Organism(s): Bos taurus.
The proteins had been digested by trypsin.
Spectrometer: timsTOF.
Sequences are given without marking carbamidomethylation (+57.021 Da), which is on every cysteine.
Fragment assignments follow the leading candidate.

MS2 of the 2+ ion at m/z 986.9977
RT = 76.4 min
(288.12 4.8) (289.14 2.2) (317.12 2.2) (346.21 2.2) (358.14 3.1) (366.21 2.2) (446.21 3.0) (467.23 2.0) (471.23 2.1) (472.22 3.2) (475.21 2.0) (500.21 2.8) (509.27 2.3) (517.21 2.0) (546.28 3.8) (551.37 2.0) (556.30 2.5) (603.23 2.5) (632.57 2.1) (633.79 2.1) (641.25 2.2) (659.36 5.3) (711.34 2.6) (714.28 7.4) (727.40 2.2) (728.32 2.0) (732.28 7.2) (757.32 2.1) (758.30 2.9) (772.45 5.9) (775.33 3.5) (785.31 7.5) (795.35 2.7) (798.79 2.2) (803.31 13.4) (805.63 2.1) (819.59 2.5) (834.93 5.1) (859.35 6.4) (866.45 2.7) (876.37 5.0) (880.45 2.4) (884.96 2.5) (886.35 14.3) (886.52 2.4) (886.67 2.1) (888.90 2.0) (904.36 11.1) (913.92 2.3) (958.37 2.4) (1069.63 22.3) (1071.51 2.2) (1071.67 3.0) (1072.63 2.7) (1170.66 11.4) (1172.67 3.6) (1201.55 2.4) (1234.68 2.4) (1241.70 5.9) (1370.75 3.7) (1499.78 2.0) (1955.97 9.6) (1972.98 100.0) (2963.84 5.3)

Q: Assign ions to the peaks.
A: y3 +AQK = 346.21, y5 +AE = 546.28, y6 +L = 659.36, y7 +L = 772.45, y10 +PTV = 1069.63, y11 +T = 1170.66, y12 +A = 1241.70, y13 +E = 1370.75, y14 +E = 1499.78, b3 +EGT = 288.12, b5 +WE = 603.23, b6 +E = 732.28, b7 +A = 803.31, b8 +T = 904.36, b11 +PTV = 1201.55, y15-NH3^2+ = 834.93, y16-H2O^2+ = 884.96, b7-H2O = 785.31, b8-H2O = 886.35, a7 = 775.33, a8 = 876.37, parent = 1972.98

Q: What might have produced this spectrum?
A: EGTWEEATPTVLLAEAQK (prob. 0.99)

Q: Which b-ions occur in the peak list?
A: b3, b5, b6, b7, b8 and b11.